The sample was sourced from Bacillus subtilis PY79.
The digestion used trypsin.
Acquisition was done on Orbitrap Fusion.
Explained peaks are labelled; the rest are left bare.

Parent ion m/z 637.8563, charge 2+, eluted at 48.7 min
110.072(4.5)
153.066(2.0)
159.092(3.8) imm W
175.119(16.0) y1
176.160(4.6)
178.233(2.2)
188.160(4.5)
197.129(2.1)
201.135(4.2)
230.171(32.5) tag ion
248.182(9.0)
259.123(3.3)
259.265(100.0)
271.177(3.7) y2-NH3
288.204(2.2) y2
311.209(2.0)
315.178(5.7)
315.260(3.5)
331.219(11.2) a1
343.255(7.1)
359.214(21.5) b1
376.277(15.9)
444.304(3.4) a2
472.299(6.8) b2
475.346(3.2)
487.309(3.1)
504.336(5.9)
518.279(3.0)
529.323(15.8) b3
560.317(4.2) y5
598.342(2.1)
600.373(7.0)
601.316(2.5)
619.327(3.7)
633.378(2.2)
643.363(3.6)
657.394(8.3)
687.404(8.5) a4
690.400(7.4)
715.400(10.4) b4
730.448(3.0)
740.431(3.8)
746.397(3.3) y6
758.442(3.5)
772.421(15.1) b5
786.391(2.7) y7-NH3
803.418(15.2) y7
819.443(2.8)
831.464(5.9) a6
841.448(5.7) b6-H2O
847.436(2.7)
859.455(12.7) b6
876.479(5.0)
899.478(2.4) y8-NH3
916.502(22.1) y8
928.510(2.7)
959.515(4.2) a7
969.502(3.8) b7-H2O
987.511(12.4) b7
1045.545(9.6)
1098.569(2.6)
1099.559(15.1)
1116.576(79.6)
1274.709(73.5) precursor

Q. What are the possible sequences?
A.
1. (+229.16)-EIGWGSQIR - 0.99
Another precursor seems to contribute: (+229.16)-LWAGTTSM(+15.99)EGEQK(+229.16), 3+, precursor 638.00. Ions: y1 376.277, y2 504.336, b3 600.373, y3 633.378, b4 657.394, y4 690.400, b5 758.442, y5 819.443